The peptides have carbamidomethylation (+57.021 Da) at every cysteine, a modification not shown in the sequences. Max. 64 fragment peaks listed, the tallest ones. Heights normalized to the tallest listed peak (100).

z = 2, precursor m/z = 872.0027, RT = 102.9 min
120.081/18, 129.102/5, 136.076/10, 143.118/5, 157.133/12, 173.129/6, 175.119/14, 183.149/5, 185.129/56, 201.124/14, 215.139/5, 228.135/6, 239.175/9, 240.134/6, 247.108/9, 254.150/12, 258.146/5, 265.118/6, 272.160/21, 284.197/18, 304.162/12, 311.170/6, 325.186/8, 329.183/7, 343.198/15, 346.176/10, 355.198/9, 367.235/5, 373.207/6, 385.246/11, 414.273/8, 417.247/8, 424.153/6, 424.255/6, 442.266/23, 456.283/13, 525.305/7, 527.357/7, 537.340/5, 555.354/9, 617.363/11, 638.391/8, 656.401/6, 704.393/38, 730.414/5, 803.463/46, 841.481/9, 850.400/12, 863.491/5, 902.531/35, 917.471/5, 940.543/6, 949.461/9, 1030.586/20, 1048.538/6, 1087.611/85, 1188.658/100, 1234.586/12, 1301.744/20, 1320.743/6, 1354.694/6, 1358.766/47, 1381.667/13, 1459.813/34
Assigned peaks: 1188.658 -> y11, 1087.611 -> y10, 185.129 -> b2, 1358.766 -> y13, 803.463 -> y7, 704.393 -> y6, 902.531 -> y8, 1459.813 -> y14, 442.266 -> b5, 272.160 -> int AVT, 1030.586 -> y9, 1301.744 -> y12, 284.197 -> b3, 201.124 -> int VT, 175.119 -> y1, 157.133 -> a2, 304.162 -> y2, 254.150 -> int AVT-H2O, 385.246 -> b4, 617.363 -> y5, 841.481 -> b9, 555.354 -> b6, 417.247 -> y3, 414.273 -> a5, 638.391 -> b7-H2O, 527.357 -> a6, 329.183 -> int AVTG, 940.543 -> b10, 373.207 -> int TGLT, 424.255 -> b5-H2O, 228.135 -> int QV, 240.134 -> int VTG-H2O, 173.129 -> int VT-CO, 656.401 -> b7, 367.235 -> b4-H2O, 215.139 -> int LT, 730.414 -> y14(2+), 537.340 -> b6-H2O, 863.491 -> parent-NH3(2+), 258.146 -> int VTG
Candidates:
#1 IAVTGLTGQVVSSLIER | 99%
PTMs: none; Error: -1.7 ppm; Matched intensity: 78%; Bonds covered: 14 of 16; Protein: dTDP-4-dehydrorhamnose reductase (rfbD, A0ABX6EK70); Residues: 4-20; Observed mass: 1741.991 Da; Residues whose order the peaks leave open: I1-A2, S13-L14

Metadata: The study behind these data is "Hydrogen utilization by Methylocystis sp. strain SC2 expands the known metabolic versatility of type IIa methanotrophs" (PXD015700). Taxon: Methylocystis hydrogenophila. Sample details: strain: SC2; material: cells. Digest: trypsin. Instrument = Q Exactive.